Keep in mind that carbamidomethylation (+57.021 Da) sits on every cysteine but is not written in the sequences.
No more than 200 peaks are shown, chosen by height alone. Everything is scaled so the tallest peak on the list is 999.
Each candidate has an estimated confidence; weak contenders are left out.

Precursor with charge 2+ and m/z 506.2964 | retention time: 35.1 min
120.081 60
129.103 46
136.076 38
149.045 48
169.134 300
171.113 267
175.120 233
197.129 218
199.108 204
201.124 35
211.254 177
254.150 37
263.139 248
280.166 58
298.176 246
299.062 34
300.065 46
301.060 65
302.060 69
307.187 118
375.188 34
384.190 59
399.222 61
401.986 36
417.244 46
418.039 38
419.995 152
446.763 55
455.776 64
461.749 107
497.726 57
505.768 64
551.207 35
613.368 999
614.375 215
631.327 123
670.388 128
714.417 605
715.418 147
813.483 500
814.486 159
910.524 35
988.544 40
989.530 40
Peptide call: TPVTPVLER [confident, 99%]
PTMs: none
Formula: C45H78N12O14
Cleavages seen: 6 of 8
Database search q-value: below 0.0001
Protein match: histidine kinase (BruAb1_0624, Q57ED5)
Residues: 317-325
Precursor neutral mass: 1010.578 Da
Order not shown by the fragments: P5-V6, L7-E8
Annotation: 175.120 (y1 +R); 417.244 (y3 +LE); 613.368 (y5 +PV); 307.187 (y5++); 714.417 (y6 +T); 813.483 (y7 +V); 910.524 (y8 +P); 455.776 (y8++); 199.108 (b2 +TP); 298.176 (b3 +V); 399.222 (b4 +T); 446.763 (y8-H2O++); 280.166 (b3-H2O); 171.113 (a2); 169.134 (PV-CO internal); 197.129 (PV internal); 201.124 (VT internal); 614.375 (y5 isotope); 715.418 (y6 isotope); 814.486 (y7 isotope)

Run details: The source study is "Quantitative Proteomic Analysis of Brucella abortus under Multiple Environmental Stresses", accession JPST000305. Source organism: Brucella abortus. Sample details: strain: 104-M; material: cells. Cleavage enzyme: trypsin. Mass spectrometer: Q Exactive.